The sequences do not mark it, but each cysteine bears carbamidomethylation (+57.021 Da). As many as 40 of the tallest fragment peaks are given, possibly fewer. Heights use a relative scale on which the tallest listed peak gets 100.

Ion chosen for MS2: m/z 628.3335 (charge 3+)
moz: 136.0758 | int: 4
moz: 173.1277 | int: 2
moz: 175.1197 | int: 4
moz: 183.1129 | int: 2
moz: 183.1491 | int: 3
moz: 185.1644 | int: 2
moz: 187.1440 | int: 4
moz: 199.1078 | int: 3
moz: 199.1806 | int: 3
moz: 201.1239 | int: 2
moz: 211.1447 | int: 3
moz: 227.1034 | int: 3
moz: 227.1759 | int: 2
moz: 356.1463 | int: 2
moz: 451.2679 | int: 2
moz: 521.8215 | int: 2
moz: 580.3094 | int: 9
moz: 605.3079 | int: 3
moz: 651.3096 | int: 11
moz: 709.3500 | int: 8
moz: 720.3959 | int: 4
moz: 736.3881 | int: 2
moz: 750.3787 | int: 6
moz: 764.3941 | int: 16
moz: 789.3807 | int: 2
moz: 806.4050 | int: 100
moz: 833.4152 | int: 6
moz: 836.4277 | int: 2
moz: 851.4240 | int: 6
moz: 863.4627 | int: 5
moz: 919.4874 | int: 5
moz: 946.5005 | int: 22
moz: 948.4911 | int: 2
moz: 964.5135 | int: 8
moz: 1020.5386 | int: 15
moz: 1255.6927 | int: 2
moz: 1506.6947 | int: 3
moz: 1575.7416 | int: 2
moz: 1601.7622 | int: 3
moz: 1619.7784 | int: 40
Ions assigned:
  136.0758 Imm-Y
  173.1277 int VT-CO
  175.1197 y1
  183.1129 int VT-H2O
  183.1491 a2
  199.1078 int PE-CO
  201.1239 int VT
  211.1447 b2
  227.1034 int PE
  356.1463 int PEE
  451.2679 y3
  580.3094 y4
  651.3096 b6
  709.3500 y5
  764.3941 b7
  789.3807 y6-NH3
  806.4050 y6
  863.4627 b8
  919.4874 y7
  946.5005 b9-H2O
  964.5135 b9
  1020.5386 y8
Peptide call: IPPNS[+27.9949]NLVTIPEEIYR, about even, 60%; [+27.9949]-IPPNSNLVTIPEEIYR, less likely, 20%
Too few site-determining ions to place the modification firmly.

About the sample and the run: The sample originates from Arabidopsis thaliana. Proteins were proteolysed with trypsin. MS/MS acquired on Q Exactive HF. These are deconvoluted peaks, so an ion of higher charge, the precursor included, can appear at its 1+ m/z.